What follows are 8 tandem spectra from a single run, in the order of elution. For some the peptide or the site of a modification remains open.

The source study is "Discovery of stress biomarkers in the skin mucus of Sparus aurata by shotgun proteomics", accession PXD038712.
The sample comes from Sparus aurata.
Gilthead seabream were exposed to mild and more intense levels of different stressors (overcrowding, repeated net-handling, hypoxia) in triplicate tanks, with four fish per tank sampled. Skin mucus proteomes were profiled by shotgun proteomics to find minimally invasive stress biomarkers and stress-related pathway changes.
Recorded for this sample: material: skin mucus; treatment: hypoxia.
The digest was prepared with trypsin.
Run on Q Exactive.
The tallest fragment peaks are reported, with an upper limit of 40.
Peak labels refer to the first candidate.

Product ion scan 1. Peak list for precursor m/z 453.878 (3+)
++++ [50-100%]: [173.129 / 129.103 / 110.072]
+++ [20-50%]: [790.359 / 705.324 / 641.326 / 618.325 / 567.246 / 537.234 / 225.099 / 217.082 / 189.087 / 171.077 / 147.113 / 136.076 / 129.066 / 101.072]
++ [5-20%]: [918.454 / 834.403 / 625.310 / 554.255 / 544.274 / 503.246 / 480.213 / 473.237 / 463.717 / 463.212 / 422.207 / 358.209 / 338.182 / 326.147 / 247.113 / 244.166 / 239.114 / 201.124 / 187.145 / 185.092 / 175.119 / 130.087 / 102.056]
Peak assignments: no assignments
Rank 1: unknown

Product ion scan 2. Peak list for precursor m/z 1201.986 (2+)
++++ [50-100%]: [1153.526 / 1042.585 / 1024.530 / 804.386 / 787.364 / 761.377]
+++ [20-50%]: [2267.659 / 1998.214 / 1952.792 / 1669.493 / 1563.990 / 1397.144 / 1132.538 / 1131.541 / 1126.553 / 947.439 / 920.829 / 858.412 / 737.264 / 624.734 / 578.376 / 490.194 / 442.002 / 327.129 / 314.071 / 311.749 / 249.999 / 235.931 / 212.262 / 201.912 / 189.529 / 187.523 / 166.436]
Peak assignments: no assignments
Rank 1: none found

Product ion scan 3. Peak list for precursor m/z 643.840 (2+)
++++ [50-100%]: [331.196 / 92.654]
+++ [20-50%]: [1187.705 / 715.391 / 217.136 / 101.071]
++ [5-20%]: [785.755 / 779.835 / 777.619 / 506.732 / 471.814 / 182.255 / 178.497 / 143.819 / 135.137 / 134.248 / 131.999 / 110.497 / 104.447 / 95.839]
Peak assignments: no assignments
Rank 1: unknown

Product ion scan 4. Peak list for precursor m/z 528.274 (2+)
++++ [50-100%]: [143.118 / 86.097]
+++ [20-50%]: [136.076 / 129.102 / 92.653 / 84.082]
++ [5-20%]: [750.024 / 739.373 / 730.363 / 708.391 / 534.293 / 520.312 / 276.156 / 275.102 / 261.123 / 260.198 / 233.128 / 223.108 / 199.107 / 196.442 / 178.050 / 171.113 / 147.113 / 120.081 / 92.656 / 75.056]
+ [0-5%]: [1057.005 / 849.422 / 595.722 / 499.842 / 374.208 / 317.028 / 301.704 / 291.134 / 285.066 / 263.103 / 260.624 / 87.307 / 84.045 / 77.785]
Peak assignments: {"y1 +K": 147.113, "y7": 739.373, "b4": 374.208, "y1-H2O": 129.102, "b2-NH3": 199.107, "K-NH3 immonium": 84.082, "L/I immonium": 86.097}
Rank 1: KSTGSM[+15.9949]SITK
Certainty: 60%

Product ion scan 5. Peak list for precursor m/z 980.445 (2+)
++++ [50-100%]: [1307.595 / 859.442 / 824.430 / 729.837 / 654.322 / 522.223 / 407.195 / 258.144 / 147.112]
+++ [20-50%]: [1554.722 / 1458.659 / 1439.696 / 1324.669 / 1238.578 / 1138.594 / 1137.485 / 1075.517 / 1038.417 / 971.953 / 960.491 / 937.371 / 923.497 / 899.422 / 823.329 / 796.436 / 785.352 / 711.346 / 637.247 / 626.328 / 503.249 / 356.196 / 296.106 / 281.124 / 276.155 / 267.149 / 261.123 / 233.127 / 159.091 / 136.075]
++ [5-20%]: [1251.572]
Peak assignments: no assignments
Rank 1: no peptide assigned

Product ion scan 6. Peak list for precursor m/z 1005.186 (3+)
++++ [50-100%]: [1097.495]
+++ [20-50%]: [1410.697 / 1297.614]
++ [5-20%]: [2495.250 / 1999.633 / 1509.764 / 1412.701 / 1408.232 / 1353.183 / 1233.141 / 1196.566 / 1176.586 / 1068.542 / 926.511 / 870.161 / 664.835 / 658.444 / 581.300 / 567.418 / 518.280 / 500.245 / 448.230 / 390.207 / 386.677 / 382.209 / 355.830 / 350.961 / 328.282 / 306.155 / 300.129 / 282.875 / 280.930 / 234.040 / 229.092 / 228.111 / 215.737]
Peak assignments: no assignments
Rank 1: not identified

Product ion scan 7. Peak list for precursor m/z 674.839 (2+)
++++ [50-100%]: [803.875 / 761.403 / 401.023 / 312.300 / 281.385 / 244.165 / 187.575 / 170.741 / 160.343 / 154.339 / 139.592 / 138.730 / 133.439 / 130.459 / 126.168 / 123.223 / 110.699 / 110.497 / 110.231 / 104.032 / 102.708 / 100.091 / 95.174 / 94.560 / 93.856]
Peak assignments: {"y2 +PK": 244.165, "y7": 761.403}
Rank 1: TIC[+57.0215]VNTGAC[+57.0215]KPK
Certainty: 40%

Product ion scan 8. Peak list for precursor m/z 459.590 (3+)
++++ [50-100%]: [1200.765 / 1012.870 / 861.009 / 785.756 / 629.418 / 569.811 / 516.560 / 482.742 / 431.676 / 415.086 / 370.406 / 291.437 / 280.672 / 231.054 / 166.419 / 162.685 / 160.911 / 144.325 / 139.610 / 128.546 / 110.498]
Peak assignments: no assignments
Rank 1: no reliable match